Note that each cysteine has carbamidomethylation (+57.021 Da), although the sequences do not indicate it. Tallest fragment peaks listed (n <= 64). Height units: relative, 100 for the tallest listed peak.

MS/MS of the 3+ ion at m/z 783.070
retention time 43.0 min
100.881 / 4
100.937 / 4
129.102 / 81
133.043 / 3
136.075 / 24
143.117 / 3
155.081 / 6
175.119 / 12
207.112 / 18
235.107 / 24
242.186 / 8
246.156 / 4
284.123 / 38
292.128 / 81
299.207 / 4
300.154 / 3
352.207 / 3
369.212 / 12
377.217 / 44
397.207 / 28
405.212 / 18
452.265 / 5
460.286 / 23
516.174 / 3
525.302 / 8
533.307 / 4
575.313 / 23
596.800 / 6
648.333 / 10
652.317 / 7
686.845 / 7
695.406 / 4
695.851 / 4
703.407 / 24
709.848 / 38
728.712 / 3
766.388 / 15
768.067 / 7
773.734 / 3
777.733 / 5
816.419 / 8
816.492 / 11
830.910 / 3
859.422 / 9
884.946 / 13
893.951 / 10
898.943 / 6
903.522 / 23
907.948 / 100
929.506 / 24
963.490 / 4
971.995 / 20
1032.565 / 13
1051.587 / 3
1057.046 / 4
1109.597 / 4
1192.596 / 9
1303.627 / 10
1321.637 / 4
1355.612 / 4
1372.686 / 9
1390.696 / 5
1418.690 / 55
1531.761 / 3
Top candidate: YAGLKPGELPT[+27.9949]CESLKDTIAR - 0.90
Modified residues: formylation on T11
Molecular formula: C102H167N27O34S
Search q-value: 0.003
Protein match: Phosphoglycerate mutase 2 (PGAM2, P15259)
Residues: 142-162
Taxon: Homo sapiens
Measured neutral mass: 2346.188 Da
Residues whose order the peaks leave open: T18-I19
Labelled peaks:
- 907.95: y(16)++
- 292.13: b(3)
- 1418.69: y(12)
- 377.22: a(4)
- 284.12: PGE internal
- 709.85: y(12)++
- 397.21: PGEL internal
- 703.41: y(6)
- 929.51: b(9)
- 136.08: immonium Y
- 235.11: b(2)
- 903.52: y(8)
- 460.29: y(4)
- 575.31: y(5)
- 972.00: y(17)++
- 207.11: a(2)
- 405.21: b(4)
- 766.39: y(13)++
- 1032.57: y(9)
- 175.12: y(1)
- 816.49: y(7)
- 1303.63: y(11)-H2O
- 1192.60: y(10)
- 859.42: y(15)++
- 816.42: b(8)
- 242.19: LK internal
- 652.32: y(11)-H2O++
- 155.08: PG internal
- 898.94: y(16)-H2O++
- 596.80: y(10)++
- 452.27: y(8)++
- 1057.05: y(19)++
- 533.31: b(5)
- 246.16: y(2)
- 963.49: y(17)-NH3++
- 299.21: GLK internal
- 1321.64: y(11)
- 300.15: GEL internal
- 352.21: y(6)++
- 133.04: immonium C(cam)
- 516.17: PT[+27.9949]CE internal
- 830.91: y(14)++
- 728.71: y(20)+++
- 1531.76: y(13)

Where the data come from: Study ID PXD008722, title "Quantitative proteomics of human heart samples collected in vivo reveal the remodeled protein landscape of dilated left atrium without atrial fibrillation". Sampled organism(s): Homo sapiens. Sample details: material: right atrium biopsy; clinical group: mitral valve regurgitation; fraction: 12. Proteins were digested with trypsin. Instrument used: Q Exactive. Fragmentation used: HCD.